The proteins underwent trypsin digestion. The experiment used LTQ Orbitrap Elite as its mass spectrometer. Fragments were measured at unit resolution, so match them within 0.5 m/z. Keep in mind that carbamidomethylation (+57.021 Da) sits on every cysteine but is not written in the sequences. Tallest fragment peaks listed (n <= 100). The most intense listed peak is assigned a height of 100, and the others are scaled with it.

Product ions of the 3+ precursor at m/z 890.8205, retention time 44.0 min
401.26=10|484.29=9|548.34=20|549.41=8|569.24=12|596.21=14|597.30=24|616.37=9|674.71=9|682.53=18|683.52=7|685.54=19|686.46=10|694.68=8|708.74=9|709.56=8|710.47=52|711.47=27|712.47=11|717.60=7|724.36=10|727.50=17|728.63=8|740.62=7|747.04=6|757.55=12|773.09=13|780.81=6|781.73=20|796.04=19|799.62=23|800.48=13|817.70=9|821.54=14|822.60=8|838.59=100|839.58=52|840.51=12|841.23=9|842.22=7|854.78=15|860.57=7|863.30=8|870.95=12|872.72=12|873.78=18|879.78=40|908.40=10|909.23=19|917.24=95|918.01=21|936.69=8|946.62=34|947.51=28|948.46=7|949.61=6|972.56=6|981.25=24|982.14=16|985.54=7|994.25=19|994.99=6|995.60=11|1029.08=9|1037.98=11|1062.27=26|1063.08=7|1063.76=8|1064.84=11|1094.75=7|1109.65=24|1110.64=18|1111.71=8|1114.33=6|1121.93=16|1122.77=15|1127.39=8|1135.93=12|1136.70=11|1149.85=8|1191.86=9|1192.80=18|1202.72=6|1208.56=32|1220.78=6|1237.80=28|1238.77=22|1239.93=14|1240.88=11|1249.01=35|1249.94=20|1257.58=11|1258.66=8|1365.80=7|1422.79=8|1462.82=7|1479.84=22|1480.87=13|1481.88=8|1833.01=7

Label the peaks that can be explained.
y3 at 401.26 | y4 at 548.34 | y5 at 685.54 | y6 at 799.62 | y7 at 946.62 | y8 at 1109.65 | y9 at 1237.80 | y10 at 1365.80 | y11 at 1422.79 | y12 at 1479.84 | y12++ at 740.62 | y15 at 1833.01 | y15++ at 917.24 | y16++ at 981.25 | y17++ at 1037.98 | y20++ at 1208.56 | b4 at 484.29 | b5 at 597.30 | b6 at 710.47 | b7 at 838.59 | b9 at 1063.76 | b10 at 1191.86 | b13++ at 717.60 | b14++ at 781.73 | b15++ at 863.30 | b16++ at 936.69 | b18++ at 1062.27 | b19++ at 1135.93 | b21++ at 1249.01 | y12-NH3 at 1462.82 | b7-NH3 at 821.54 | a6 at 682.53 | b18+++ or b13-H2O++ at 708.74 | y4 isotope at 549.41 | y5 isotope at 686.46 | b6 isotope at 711.47 | y6 isotope at 800.48 | b7-NH3 isotope at 822.60 | b7 isotope at 839.58 | y8 isotope at 1110.64 | y9 isotope at 1238.77 | y12 isotope at 1480.87

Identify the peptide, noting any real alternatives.
RVPMLLKPQQGGQQYFNHFLIR (99%)